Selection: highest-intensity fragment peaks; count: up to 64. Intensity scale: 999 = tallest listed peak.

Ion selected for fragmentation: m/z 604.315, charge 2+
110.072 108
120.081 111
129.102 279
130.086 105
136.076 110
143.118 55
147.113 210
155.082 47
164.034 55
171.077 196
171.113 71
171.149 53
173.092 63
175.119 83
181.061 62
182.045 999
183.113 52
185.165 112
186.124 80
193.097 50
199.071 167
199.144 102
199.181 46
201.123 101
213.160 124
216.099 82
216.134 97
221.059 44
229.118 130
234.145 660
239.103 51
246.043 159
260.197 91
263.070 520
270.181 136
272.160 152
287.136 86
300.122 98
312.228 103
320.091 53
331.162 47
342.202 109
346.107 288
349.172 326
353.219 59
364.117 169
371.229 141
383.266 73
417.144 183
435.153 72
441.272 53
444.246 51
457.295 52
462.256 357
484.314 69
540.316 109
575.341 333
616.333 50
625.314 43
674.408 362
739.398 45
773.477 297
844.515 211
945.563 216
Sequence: DM(+15.99)TAVVILDSK (near certain, 99%)
Modifications: oxidation on M2
Chemical formula: C51H90N12O19S
Calculated monoisotopic mass: 1206.6166 Da
Bond coverage: 9 of 10
Measured neutral mass: 1206.615 Da
Stretches of unproven order: D1-M2
Fragment matches:
- 129.102: y1-18
- 130.086: y1-17
- 143.118: internal AV-28
- 147.113: y1
- 155.082: internal TA-18
- 171.113: internal AV
- 171.149: internal VV-28
- 173.092: internal TA
- 185.165: internal VI-28
- 199.071: b2-64
- 199.144: internal VV
- 201.123: internal LD-28
- 213.160: internal VI
- 216.134: y2-18
- 229.118: internal LD
- 234.145: y2
- 263.070: b2
- 270.181: internal AVV
- 272.160: internal TAV
- 300.122: b3-64
- 312.228: internal VVI
- 331.162: y3-18
- 342.202: internal ILD
- 346.107: b3-18
- 349.172: y3
- 364.117: b3
- 371.229: internal TAVV
- 383.266: internal AVVI
- 417.144: b4-18
- 435.153: b4
- 441.272: internal VILD
- 444.246: y4-18
- 462.256: y4
- 575.341: y5
- 674.408: y6
- 773.477: y7
- 844.515: y8
- 945.563: y9

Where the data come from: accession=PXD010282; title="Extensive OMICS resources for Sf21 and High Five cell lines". Species listed for the study: Spodoptera frugiperda and Trichoplusia ni. Sample details: strain: Sf21; material: cells; extract: tryptic peptides, high pH reversed-phase prefractionated; method: MaxQuant Andromeda peak list, HCD FTMS. Enzyme used for proteolysis: trypsin. Fragments with a clear isotope pattern were recalculated as singly charged ions.